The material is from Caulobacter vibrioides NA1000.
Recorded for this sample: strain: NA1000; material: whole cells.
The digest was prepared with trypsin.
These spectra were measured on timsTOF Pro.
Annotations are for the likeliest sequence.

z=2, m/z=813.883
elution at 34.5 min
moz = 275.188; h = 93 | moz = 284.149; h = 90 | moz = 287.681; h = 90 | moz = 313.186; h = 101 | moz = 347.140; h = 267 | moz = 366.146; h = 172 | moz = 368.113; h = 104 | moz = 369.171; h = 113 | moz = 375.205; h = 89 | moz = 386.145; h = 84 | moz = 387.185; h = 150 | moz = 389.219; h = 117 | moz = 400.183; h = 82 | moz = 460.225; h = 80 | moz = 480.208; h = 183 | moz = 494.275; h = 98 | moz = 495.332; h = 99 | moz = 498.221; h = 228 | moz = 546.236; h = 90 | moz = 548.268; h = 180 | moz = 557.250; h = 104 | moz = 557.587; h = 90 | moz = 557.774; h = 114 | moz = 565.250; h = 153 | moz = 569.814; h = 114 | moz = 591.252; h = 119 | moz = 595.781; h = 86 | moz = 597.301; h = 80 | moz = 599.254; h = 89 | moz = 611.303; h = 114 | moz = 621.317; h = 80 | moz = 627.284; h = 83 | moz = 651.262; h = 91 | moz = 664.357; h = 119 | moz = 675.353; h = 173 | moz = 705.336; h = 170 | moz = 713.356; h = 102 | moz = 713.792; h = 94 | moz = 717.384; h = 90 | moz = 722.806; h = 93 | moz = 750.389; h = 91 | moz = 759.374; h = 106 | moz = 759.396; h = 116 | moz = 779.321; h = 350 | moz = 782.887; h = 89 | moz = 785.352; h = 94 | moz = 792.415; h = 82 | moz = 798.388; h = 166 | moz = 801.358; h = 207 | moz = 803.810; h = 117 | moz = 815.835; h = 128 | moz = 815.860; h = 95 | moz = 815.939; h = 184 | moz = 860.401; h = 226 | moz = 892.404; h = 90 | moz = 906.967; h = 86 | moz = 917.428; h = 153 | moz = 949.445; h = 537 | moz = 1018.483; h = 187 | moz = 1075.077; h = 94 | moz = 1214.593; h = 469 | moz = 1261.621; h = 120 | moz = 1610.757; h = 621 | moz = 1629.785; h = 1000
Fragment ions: 366.146 = b3; 389.219 = y3; 565.250 = b5; 779.321 = y6; 892.404 = y7; 949.445 = y8; 1261.621 = y11
Candidate: FAM(ox)AQLGLC(cam)TEDVR
Confidence in the match: strong
Runners-up: none close
Mods: oxidation on M3 and carbamidomethylation on C9; Formula: C68H111N19O23S2; Calculated monoisotopic mass: 1625.7542 Da; Intensity explained: 15%; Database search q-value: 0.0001; Organism: Caulobacter vibrioides; Neutral mass: 1625.751 Da